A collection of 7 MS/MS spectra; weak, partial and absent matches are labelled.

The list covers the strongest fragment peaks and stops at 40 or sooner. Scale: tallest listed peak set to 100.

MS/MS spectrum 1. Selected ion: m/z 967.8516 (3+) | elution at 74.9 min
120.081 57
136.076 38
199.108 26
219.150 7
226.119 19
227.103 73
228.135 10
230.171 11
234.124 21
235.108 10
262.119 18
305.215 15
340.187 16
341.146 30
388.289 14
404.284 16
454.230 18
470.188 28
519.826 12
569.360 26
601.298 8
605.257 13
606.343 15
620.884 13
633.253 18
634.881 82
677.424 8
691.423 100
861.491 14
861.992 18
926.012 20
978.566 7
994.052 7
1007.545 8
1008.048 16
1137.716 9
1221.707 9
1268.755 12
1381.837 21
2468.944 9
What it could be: {"(tmtpro)-VSDK(tmtpro)VMIPQDEYPEINFVGL": "highly likely"}
Mods: a TMTpro tag on the N-terminus and a TMTpro tag on K4
Matched intensity: 88%
Neutral mass: 2900.533 Da
Annotated peaks:
ion	m/z
b1	404.284
b3	606.343
b4++	519.826
b5	1137.716
b5++	569.360
b6	1268.755
b6++	634.881
b7	1381.837
b7++	691.423
b10++	861.491
b11++	926.012
b12++	1007.545
internal PE-CO	199.108
internal PQ	226.119
internal PE	227.103
internal IN	228.135
internal NF-CO	234.124
internal NF	262.119
internal PEI	340.187
internal PQD	341.146
internal IPQD	454.230
internal PQDE	470.188
internal PEINF	601.298
internal PQDEY	633.253
imm. F	120.081
imm. Y	136.076
tag ion	305.215
b10++ isotope	861.992
b12++ isotope	1008.048

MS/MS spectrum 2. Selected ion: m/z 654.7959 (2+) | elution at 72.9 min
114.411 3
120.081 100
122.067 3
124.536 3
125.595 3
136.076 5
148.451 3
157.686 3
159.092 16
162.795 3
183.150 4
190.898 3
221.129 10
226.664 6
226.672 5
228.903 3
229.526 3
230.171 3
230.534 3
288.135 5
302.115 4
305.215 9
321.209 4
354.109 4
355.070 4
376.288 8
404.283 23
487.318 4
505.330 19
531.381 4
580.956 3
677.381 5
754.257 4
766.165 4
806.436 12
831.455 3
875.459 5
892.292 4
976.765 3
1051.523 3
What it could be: unassigned
Neutral mass: 1307.577 Da

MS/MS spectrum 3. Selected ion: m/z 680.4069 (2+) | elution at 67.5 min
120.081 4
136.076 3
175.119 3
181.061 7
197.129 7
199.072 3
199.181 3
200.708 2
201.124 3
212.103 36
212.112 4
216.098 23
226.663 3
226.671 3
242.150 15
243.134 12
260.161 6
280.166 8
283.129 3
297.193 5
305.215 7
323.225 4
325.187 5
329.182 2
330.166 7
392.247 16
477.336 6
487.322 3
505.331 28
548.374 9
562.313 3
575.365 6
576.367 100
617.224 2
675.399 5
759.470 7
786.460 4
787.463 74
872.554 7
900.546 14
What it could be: {"(tmtpro)-SLAPNIISQL": "almost certain"}
Mods: a TMTpro tag on the N-terminus
Matched intensity: 82%
Neutral mass: 1358.799 Da
Annotated peaks:
ion	m/z
y2	260.161
b1	392.247
b2	505.331
b3	576.367
b5	787.463
b6	900.546
y2-H2O	242.150
y2-NH3	243.134
y3-H2O	329.182
y3-NH3	330.166
b2-H2O	487.322
a2	477.336
a3	548.374
a5	759.470
a6	872.554
internal IS	201.124
internal PN	212.103
internal SQ	216.098
internal PNI	325.187
tag ion	305.215

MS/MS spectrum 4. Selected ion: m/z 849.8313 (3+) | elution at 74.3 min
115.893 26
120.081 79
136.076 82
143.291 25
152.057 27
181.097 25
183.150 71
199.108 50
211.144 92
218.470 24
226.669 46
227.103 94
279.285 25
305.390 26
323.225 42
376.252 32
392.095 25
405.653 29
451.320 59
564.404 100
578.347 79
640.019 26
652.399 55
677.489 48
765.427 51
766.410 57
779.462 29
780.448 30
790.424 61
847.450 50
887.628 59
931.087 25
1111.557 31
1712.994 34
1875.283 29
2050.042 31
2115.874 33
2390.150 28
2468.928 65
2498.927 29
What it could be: {"(tmtpro)-ATTPDGYTPELPLPLIIK(tmtpro)": "almost certain"}
Mods: a TMTpro tag on the N-terminus and a TMTpro tag on K18
Matched intensity: 33%
Neutral mass: 2546.472 Da
Annotated peaks:
ion	m/z
y1	451.320
y2	564.404
y3	677.489
y5	887.628
b1	376.252
b3	578.347
b5	790.424
b6	847.450
b8	1111.557
imm. Y	136.076

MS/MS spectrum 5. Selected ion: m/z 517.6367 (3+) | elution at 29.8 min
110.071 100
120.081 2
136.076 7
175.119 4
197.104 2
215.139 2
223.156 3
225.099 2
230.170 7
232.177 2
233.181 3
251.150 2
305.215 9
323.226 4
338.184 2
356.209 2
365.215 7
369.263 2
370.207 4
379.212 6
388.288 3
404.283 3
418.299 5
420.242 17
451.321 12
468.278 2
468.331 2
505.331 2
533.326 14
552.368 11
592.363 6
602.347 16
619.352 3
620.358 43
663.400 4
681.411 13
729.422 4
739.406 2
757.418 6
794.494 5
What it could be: {"(tmtpro)-DLSHIETK(tmtpro)": "almost certain"}
Mods: a TMTpro tag on the N-terminus and a TMTpro tag on K8
Matched intensity: 83%
Neutral mass: 1549.888 Da
Annotated peaks:
ion	m/z
y1	451.321
y2	552.368
y3	681.411
y4	794.494
b1	420.242
b2	533.326
b3	620.358
b4	757.418
b4++	379.212
y3-H2O	663.400
b3-H2O	602.347
b4-H2O	739.406
b4-H2O++	370.207
a2	505.331
a3	592.363
a4	729.422
internal SH-CO	197.104
internal HI-CO	223.156
internal SH	225.099
internal HI	251.150
internal LSH	338.184
imm. H	110.071
tag ion	305.215

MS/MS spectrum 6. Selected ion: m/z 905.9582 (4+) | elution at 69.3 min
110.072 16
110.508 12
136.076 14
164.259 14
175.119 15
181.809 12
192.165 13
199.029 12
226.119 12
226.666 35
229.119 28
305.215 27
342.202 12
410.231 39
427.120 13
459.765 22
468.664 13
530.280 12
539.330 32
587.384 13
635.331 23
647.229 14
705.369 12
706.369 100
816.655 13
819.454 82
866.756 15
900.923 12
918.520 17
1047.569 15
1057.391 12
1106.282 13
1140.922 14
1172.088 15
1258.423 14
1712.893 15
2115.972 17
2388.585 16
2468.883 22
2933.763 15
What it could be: {"(tmtpro)-SGDAAIVEMVPGK(tmtpro)PMC(mmts)VESFSQYPPLGR via the M+1 peak": "highly likely"}
Mods: a TMTpro tag on the N-terminus, a TMTpro tag on K13 and methylthio (MMTS) blocking on C16
Matched intensity: 44%
Neutral mass: 3619.804 Da (M+1 peak)
Annotated peaks:
ion	m/z
y1	175.119
y5	539.330
y18++	1172.088
b4	635.331
b5	706.369
b6	819.454
b7	918.520
b8	1047.569
internal IVE	342.202
internal PGK(tmtpro)	587.384
imm. Y	136.076
tag ion	305.215

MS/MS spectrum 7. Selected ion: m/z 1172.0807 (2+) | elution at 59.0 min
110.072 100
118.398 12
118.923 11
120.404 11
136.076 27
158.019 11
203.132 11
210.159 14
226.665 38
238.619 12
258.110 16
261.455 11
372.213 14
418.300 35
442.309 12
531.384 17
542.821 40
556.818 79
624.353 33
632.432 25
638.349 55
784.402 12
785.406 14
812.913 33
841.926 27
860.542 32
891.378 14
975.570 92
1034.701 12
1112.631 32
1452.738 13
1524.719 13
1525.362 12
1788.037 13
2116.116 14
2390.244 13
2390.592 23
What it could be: {"(tmtpro)-ILTVEDHYYEGGIGEAVSS": "highly likely"}
Mods: a TMTpro tag on the N-terminus
Matched intensity: 44%
Neutral mass: 2342.147 Da
Annotated peaks:
ion	m/z
b1	418.300
b2	531.384
b3	632.432
b5	860.542
b6	975.570
b7	1112.631
b10++	784.402
b11++	812.913
internal GEA	258.110
imm. H	110.072
imm. Y	136.076

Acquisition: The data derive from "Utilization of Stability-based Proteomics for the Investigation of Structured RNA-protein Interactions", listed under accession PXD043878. Source species: Homo sapiens. The sample: strain: LNCaP; material: nuclear lysate. The protease used was trypsin. The peptide ions were fragmented by HCD; the mass spectrometer was Orbitrap Exploris 480.